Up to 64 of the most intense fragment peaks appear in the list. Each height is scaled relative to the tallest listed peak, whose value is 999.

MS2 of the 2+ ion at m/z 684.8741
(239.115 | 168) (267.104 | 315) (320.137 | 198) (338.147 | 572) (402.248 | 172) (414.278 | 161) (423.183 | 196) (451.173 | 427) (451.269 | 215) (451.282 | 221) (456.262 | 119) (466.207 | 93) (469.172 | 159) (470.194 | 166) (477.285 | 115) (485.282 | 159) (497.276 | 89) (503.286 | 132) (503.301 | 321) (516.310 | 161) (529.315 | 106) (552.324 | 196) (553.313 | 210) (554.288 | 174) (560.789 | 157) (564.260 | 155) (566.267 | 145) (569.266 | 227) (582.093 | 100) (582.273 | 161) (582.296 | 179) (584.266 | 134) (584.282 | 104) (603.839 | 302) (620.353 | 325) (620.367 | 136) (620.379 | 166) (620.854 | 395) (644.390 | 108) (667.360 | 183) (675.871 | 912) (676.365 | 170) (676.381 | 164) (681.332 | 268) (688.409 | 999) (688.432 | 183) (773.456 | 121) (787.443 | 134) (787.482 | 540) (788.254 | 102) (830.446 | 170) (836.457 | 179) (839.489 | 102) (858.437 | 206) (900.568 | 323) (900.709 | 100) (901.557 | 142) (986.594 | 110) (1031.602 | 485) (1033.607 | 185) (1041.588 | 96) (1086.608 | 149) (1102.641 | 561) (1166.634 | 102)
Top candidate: EHAMLVK[+57.0215]TAGVR
Estimated confidence: fairly confident
Calculated mass: 1367.7344 Da
Bonds covered: 8 of 11
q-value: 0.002
Precursor neutral mass: 1367.734 Da
Peak annotations: 402.248 y4, 503.301 y5, 688.409 y6, 787.482 y7, 900.568 y8, 1031.602 y9, 516.310 y9 2+, 1102.641 y10, 620.353 y11 2+, 267.104 b2, 338.147 b3, 582.273 b5, 681.332 b6, 485.282 y5-H2O, 320.137 b3-H2O, 451.173 b4-H2O, 564.260 b5-H2O, 239.115 a2, 675.871 prec-H2O 2+, 676.365 prec-NH3 2+, 529.315 MLVK[+57.0215] internal, 620.854 y11 2+ isotope

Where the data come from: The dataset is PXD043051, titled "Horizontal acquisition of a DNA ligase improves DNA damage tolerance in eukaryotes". The specimen is from Adineta vaga. Experimental condition: material: whole animal soluble protein extract. The protease here was trypsin. Instrument for these spectra: timsTOF Pro.